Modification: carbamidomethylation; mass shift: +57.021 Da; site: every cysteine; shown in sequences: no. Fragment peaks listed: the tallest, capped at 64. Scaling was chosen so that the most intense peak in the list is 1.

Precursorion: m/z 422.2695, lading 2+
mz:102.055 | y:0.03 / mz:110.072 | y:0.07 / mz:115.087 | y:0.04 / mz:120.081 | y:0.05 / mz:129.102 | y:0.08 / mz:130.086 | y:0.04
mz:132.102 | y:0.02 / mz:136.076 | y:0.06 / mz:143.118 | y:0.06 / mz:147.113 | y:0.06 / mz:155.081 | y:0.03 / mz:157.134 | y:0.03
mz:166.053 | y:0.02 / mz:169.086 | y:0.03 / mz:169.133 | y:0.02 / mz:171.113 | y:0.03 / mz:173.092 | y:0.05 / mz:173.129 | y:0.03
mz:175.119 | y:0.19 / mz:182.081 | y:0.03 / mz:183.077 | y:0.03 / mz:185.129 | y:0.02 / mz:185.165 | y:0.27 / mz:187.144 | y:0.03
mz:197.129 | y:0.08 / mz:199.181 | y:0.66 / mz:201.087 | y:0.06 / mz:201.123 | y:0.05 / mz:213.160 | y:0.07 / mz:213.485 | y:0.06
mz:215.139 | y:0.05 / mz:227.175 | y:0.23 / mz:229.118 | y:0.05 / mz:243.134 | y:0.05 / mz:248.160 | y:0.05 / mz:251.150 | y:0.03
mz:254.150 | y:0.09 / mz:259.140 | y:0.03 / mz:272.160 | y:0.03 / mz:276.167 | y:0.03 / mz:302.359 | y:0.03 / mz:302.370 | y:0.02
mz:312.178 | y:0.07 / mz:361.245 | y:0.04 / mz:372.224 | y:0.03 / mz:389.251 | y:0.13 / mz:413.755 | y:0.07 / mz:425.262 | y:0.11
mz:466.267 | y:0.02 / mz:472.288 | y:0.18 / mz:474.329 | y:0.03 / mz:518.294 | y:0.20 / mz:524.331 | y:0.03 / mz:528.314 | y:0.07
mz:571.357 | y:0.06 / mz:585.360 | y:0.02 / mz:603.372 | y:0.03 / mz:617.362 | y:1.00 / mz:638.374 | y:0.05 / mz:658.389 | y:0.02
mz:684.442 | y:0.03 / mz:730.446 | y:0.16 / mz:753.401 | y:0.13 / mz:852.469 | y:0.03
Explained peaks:
mz,ion
102.055,immonium E
175.119,y1
185.165,IV-CO internal
187.144,LT-CO internal
197.129,LT-H2O internal
199.181,a2
201.123,VE-CO internal
213.160,IV internal
215.139,LT internal
227.175,b2
229.118,VE internal
243.134,EL internal
259.140,y2-NH3
276.167,y2
372.224,y3-NH3
389.251,y3
413.755,p-NH3++
518.294,y4
617.362,y5
730.446,y6
Putative peptide: IIVELTR
Confidence in the match: high, 99%
Alternatives: none close
Modifications: none
Elemental formula: C38H70N10O11
Calculated mass: 842.5226 Da
Precursor error: +2.2 ppm
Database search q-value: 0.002
Neutral mass: 842.524 Da
Order not fixed by the main ion series: none

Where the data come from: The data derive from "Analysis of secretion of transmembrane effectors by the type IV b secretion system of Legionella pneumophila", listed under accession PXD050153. Taxonomy: Legionella pneumophila. For digestion, trypsin was used. Spectra were recorded on Q Exactive using HCD fragmentation.